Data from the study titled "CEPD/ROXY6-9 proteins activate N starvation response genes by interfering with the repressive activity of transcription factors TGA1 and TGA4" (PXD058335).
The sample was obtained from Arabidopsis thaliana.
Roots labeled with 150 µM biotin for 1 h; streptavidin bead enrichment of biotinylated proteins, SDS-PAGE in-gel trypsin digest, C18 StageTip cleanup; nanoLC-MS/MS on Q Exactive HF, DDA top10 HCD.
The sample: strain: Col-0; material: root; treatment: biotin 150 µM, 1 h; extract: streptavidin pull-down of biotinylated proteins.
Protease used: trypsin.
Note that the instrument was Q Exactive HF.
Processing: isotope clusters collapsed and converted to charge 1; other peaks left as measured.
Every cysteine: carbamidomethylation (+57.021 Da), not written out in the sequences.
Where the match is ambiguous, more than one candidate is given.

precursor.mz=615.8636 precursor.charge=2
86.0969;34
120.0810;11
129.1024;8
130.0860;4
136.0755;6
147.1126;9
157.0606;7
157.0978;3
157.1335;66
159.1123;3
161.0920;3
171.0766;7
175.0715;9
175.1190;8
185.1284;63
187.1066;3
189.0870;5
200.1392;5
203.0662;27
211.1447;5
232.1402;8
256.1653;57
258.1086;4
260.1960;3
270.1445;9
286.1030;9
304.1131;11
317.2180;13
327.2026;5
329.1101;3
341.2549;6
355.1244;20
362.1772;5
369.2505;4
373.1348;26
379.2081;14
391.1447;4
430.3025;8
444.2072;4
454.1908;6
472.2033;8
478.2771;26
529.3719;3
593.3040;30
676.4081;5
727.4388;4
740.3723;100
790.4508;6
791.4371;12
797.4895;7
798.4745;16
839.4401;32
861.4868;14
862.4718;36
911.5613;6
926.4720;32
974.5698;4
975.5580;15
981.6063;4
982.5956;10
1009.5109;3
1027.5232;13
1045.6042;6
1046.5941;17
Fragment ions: 147.1126 y(1) | 260.1960 y(2) | 317.2180 y(3) | 430.3025 y(4) | 529.3719 y(5) | 676.4081 y(6) | 791.4371 y(7) | 862.4718 y(8) | 975.5580 y(9) | 1046.5941 y(10) | 185.1284 b(2) | 256.1653 b(3) | 369.2505 b(4) | 129.1024 y(1)-H2O | 130.0860 y(1)-NH3 | 727.4388 y(7)-CH4SO | 798.4745 y(8)-CH4SO | 911.5613 y(9)-CH4SO | 982.5956 y(10)-CH4SO | 157.1335 a(2) | 341.2549 a(4) | 86.0969 imm(L/I)
Peptide candidates:
  ALAIAN(deam)M(ox)VLGLK (95%)
Elemental formula: C55H99N13O16S | Precursor mass error: +5.9 ppm | Explained intensity: 44% | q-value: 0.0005 | Stretches of unproven order: A1-L2